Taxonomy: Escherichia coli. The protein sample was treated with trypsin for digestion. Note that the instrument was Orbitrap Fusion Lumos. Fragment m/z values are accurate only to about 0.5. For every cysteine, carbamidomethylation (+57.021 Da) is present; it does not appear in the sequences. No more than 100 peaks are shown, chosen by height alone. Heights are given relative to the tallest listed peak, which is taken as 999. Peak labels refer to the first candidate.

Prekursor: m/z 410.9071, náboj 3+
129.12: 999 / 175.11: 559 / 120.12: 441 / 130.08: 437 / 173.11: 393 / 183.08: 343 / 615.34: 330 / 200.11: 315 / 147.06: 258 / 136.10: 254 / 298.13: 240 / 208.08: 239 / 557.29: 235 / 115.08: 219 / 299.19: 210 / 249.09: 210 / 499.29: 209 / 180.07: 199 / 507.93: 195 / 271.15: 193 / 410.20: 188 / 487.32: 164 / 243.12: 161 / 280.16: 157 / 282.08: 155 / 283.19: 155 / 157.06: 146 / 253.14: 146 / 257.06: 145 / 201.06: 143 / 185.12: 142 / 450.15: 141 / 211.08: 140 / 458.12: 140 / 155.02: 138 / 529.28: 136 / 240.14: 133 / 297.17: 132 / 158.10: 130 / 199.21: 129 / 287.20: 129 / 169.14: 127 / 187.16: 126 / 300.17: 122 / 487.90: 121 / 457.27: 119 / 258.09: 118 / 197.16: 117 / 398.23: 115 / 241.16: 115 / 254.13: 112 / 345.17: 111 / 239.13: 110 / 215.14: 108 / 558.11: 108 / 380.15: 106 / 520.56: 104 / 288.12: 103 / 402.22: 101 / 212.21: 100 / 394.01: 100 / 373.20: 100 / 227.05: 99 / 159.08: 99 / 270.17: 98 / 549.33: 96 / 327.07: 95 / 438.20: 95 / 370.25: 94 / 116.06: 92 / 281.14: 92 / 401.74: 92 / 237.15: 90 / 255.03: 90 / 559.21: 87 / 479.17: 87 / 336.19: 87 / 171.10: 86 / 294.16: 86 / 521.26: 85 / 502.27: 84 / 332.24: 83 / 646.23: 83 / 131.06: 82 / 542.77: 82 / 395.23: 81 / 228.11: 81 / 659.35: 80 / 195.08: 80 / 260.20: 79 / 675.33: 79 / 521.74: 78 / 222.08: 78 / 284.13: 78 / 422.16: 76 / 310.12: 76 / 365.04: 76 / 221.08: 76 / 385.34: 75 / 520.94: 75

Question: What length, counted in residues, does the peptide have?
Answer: 10 amino acid residues.

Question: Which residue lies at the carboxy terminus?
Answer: K (lysine).

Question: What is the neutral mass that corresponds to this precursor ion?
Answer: Mass (neutral) 1229.699 Da, computed as (m/z − 1.00728) × 3.

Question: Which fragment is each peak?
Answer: 120.12 immonium F, 129.12 y1-H2O, 147.06 y1, 200.11 b1, 332.24 y3, 398.23 b3, 401.74 b6^2+, 499.29 b4

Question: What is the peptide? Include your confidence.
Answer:
- (+43.01)-RVVTFRPGQK (fairly confident, 85%)

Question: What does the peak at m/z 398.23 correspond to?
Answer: Identity of m/z 398.23: b3 - the first 3 residues (RVV), charge 1+.

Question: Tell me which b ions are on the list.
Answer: b1, b3, b4 and b6.

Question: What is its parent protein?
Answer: Integration host factor subunit alpha (ihfA, P0A6X9), residues 77 to 86.